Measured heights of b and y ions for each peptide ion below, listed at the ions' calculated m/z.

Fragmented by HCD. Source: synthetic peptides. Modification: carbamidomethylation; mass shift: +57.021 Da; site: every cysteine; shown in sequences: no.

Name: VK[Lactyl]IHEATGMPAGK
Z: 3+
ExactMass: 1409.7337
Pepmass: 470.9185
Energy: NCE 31
peak_list:
- [147.1128, 999, "y1"]
- [186.6157, 205, "y4 2+"]
- [204.1343, 470, "y2"]
- [252.1360, 21, "y5 2+"]
- [275.1714, 146, "y3"]
- [275.6710, 281, "b4 2+"]
- [300.1918, 173, "b2"]
- [331.1705, 22, "y7 2+"]
- [340.1923, 415, "b5 2+"]
- [372.2242, 902, "y4"]
- [375.7109, 123, "b6 2+"]
- [413.2758, 79, "b3"]
- [426.2347, 80, "b7 2+"]
- [454.7455, 106, "b8 2+"]
- [499.7398, 280, "y10 2+"]
- [503.2646, 30, "y5"]
- [520.2657, 72, "b9 2+"]
- [550.3348, 263, "b4"]
- [556.2819, 108, "y11 2+"]
- [560.2861, 273, "y6"]
- [656.3399, 186, "y12 2+"]
- [661.3338, 252, "y7"]
- [679.3774, 96, "b5"]
- [732.3709, 275, "y8"]
- [750.4145, 90, "b6"]
- [851.4622, 9, "b7"]
- [861.4135, 364, "y9"]
- [908.4836, 164, "b8"]
- [998.4724, 31, "y10"]
- [1039.5240, 107, "b9"]
- [1111.5564, 12, "y11"]

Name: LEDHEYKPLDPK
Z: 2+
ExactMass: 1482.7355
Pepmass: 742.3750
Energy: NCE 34
peak_list:
- [147.1128, 185, "y1"]
- [243.1339, 14, "b2"]
- [244.1656, 999, "y2"]
- [358.1609, 10, "b3"]
- [359.1925, 28, "y3"]
- [472.2766, 51, "y4"]
- [495.2198, 93, "b4"]
- [506.7404, 8, "b8 2+"]
- [563.2824, 24, "b9 2+"]
- [563.7982, 40, "y9 2+"]
- [569.3293, 95, "y5"]
- [620.7958, 22, "b10 2+"]
- [621.3117, 30, "y10 2+"]
- [624.2624, 227, "b5"]
- [685.8329, 10, "y11 2+"]
- [697.4243, 24, "y6"]
- [787.3257, 159, "b6"]
- [860.4876, 49, "y7"]
- [915.4207, 101, "b7"]
- [989.5302, 52, "y8"]
- [1012.4734, 8, "b8"]
- [1125.5575, 44, "b9"]
- [1240.5845, 242, "b10"]

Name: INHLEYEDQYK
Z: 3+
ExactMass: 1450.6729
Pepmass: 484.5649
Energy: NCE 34
peak_list:
- [147.1128, 385, "y1"]
- [228.1343, 34, "b2"]
- [304.1635, 37, "b5 2+"]
- [310.1761, 500, "y2"]
- [365.1932, 999, "b3"]
- [423.1874, 15, "y6 2+"]
- [438.2347, 170, "y3"]
- [450.2165, 21, "b7 2+"]
- [478.2773, 230, "b4"]
- [553.2617, 566, "y4"]
- [607.3198, 387, "b5"]
- [612.7802, 58, "y9 2+"]
- [669.8017, 72, "y10 2+"]
- [682.3043, 472, "y5"]
- [770.3832, 71, "b6"]
- [845.3676, 305, "y6"]
- [974.4102, 193, "y7"]
- [1087.4943, 219, "y8"]

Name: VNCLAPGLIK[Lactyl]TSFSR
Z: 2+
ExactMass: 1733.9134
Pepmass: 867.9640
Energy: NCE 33
peak_list:
- [175.1190, 42, "y1"]
- [214.1186, 57, "b2"]
- [262.1510, 7, "y2"]
- [409.2194, 8, "y3"]
- [496.2514, 16, "y4"]
- [589.3324, 64, "y10 2+"]
- [597.2991, 35, "y5"]
- [624.8510, 12, "y11 2+"]
- [655.3232, 6, "b6"]
- [797.4152, 66, "y6"]
- [910.4993, 60, "y7"]
- [1023.5833, 21, "y8"]
- [1080.6047, 49, "y9"]
- [1138.6289, 17, "b10"]
- [1177.6576, 999, "y10"]
- [1248.6947, 245, "y11"]
- [1361.7787, 70, "y12"]
- [1521.8093, 7, "y13"]

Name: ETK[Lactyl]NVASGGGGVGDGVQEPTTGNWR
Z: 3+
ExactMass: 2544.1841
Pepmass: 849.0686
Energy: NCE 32
peak_list:
- [175.1190, 113, "y1"]
- [231.0975, 23, "b2"]
- [361.1983, 71, "y2"]
- [367.6826, 10, "y6 2+"]
- [401.7007, 6, "b7 2+"]
- [416.2090, 225, "y7 2+"]
- [431.2137, 21, "b3"]
- [458.7222, 15, "b9 2+"]
- [475.2412, 26, "y3"]
- [487.2329, 40, "b10 2+"]
- [515.7437, 1, "b11 2+"]
- [532.2626, 110, "y4"]
- [544.7596, 3, "y9 2+"]
- [545.2566, 78, "b4"]
- [565.2778, 32, "b12 2+"]
- [593.7886, 2, "b13 2+"]
- [633.3104, 112, "y5"]
- [644.3250, 124, "b5"]
- [680.3180, 34, "y12 2+"]
- [708.8287, 10, "y13 2+"]
- [715.3621, 93, "b6"]
- [734.3580, 149, "y6"]
- [758.3630, 17, "y14 2+"]
- [786.8737, 5, "y15 2+"]
- [793.3763, 4, "b17 2+"]
- [802.3941, 46, "b7"]
- [831.4108, 999, "y7"]
- [859.4156, 18, "b8"]
- [872.4059, 34, "y18 2+"]
- [906.4240, 8, "b19 2+"]
- [915.9219, 7, "y19 2+"]
- [916.4371, 3, "b9"]
- [951.4404, 4, "y20 2+"]
- [960.4534, 268, "y8"]
- [973.4585, 23, "b10"]
- [1030.4800, 59, "b11"]
- [1057.9961, 3, "y22 2+"]
- [1088.5120, 359, "y9"]
- [1093.0038, 6, "b23 2+"]
- [1129.5483, 37, "b12"]
- [1186.5698, 13, "b13"]
- [1187.5803, 43, "y10"]
- [1208.5780, 3, "y24 2+"]
- [1244.6018, 89, "y11"]
- [1301.5968, 7, "b14"]
- [1358.6183, 12, "b15"]
- [1359.6288, 24, "y12"]
- [1416.6503, 65, "y13"]
- [1457.6866, 15, "b16"]
- [1515.7186, 4, "y14"]
- [1629.7616, 1, "y16"]

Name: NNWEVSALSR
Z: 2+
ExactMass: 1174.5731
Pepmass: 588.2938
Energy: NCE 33
peak_list:
- [175.1190, 999, "y1"]
- [229.0931, 240, "b2"]
- [262.1510, 63, "y2"]
- [375.2350, 96, "y3"]
- [415.1725, 87, "b3"]
- [446.2722, 86, "y4"]
- [533.3042, 656, "y5"]
- [632.3726, 653, "y6"]
- [761.4152, 766, "y7"]
- [947.4945, 539, "y8"]
- [1001.4687, 65, "b9"]
- [1061.5375, 190, "y9"]

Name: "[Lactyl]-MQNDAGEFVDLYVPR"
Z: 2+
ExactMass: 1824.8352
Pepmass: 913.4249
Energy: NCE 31
peak_list:
- [175.1190, 312, "y1"]
- [272.1717, 999, "y2"]
- [332.1275, 7, "b2"]
- [371.2401, 406, "y3"]
- [534.3035, 286, "y4"]
- [647.3875, 194, "y5"]
- [689.2559, 5, "b6"]
- [762.4145, 228, "y6"]
- [861.4828, 128, "y7"]
- [1008.5513, 208, "y8"]
- [1137.5939, 109, "y9"]
- [1194.6154, 281, "y10"]
- [1265.6525, 107, "y11"]
- [1380.6794, 62, "y12"]
- [1494.7223, 50, "y13"]
- [1622.7809, 37, "y14"]

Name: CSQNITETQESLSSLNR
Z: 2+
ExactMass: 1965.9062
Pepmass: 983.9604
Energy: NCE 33
peak_list:
- [175.1190, 422, "y1"]
- [289.1619, 173, "y2"]
- [490.1714, 195, "b4"]
- [905.4687, 182, "y8"]
- [1033.5272, 199, "y9"]
- [1134.5750, 645, "y10"]
- [1263.6176, 343, "y11"]
- [1364.6652, 999, "y12"]
- [1591.7922, 203, "y14"]

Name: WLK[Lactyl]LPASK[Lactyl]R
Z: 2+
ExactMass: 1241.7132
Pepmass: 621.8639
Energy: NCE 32
peak_list:
- [175.1190, 680, "y1"]
- [267.1557, 10, "y4 2+"]
- [300.1707, 201, "b2"]
- [315.6821, 39, "y5 2+"]
- [462.2671, 57, "y3"]
- [500.2867, 400, "b3"]
- [533.3042, 80, "y4"]
- [613.3708, 878, "b4"]
- [630.3569, 999, "y5"]
- [743.4410, 323, "y6"]
- [943.5571, 366, "y7"]
- [1056.6411, 125, "y8"]